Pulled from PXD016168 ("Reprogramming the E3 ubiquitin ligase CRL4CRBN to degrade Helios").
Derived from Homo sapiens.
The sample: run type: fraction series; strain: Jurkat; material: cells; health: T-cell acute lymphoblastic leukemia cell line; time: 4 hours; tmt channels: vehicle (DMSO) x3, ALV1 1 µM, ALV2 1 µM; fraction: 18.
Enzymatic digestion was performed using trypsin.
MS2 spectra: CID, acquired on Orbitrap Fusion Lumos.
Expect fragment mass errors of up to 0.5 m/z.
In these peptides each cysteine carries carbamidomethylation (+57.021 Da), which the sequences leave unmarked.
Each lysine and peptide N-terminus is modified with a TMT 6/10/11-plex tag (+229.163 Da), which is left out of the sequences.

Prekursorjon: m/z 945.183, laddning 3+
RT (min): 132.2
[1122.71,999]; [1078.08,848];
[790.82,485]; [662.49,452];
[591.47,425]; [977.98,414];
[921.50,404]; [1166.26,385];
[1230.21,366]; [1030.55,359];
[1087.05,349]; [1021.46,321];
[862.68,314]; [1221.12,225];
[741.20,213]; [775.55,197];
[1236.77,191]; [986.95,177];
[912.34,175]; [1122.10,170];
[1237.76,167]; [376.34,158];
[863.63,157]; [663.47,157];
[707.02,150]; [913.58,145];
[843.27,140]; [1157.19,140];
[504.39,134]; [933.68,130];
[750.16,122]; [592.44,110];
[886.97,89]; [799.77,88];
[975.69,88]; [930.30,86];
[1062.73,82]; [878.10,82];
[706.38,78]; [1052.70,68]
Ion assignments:
- 376.34: y1 +K
- 504.39: y2 +Q
- 591.47: y3 +S
- 662.49: y4 +A
- 775.55: y5 +L
- 862.68: y6 +S
- 975.69: y7 +L
- 1062.73: y8 +S
- 1236.77: y10 +SS
- 1052.70: b8
- 706.38: b12^2
- 750.16: b13^2 +S
- 799.77: b14^2 +V
- 843.27: b15^2 +S
- 930.30: b17^2 +SS
- 986.95: b18^2 +L
- 1087.05: b20^2 +SL
- 1122.10: b21^2 +A
- 592.44: y3 isotope
- 663.47: y4 isotope
- 863.63: y6 isotope
- 1237.76: y10 isotope
Plausible peptides:
- LHLGSSLDSSNASVSSSLSLASQK [99%]
Monoisotopic mass: 2832.5235 Da
Explained intensity: 40%
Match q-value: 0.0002
Taxon: Homo sapiens
Measured neutral mass: 2832.527 Da